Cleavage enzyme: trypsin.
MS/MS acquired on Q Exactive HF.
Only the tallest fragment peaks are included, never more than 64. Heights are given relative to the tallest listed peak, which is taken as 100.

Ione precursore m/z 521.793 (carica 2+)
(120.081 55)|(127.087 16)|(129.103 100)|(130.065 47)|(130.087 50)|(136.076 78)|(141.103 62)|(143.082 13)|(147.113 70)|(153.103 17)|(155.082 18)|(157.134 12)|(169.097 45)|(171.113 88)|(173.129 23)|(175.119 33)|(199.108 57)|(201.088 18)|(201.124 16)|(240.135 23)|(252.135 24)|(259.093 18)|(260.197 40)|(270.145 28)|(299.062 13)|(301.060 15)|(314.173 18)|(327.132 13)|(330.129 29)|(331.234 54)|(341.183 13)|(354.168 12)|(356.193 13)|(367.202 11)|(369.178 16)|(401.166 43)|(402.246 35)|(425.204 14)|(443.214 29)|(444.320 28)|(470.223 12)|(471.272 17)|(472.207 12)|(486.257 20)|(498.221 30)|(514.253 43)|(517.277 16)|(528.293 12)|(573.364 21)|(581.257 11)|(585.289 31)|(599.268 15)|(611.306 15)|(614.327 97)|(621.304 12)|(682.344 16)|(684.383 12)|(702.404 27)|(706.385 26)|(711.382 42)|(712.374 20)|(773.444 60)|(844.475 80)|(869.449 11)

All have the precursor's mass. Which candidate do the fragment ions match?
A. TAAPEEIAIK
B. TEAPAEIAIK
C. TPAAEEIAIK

Candidate C, TPAAEEIAIK.

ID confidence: 0.99
Fragment ions: 147.113 -> y1+; 260.197 -> y2+; 331.234 -> y3+; 444.320 -> y4+; 573.364 -> y5+; 702.404 -> y6+; 773.444 -> y7+; 844.475 -> y8+; 471.272 -> y9++; 199.108 -> b2+; 270.145 -> b3+; 341.183 -> b4+; 470.223 -> b5+; 599.268 -> b6+; 129.103 -> y1-H2O+; 130.087 -> y1-NH3+; 252.135 -> b3-H2O+; 581.257 -> b6-H2O+; 171.113 -> a2+; 240.135 -> int(PAA); 314.173 -> int(EIA); 330.129 -> int(AEE); 369.178 -> int(PAAE); 401.166 -> int(AAEE); 443.214 -> int(AEEI); 498.221 -> int(PAAEE); 611.306 -> int(PAAEEI)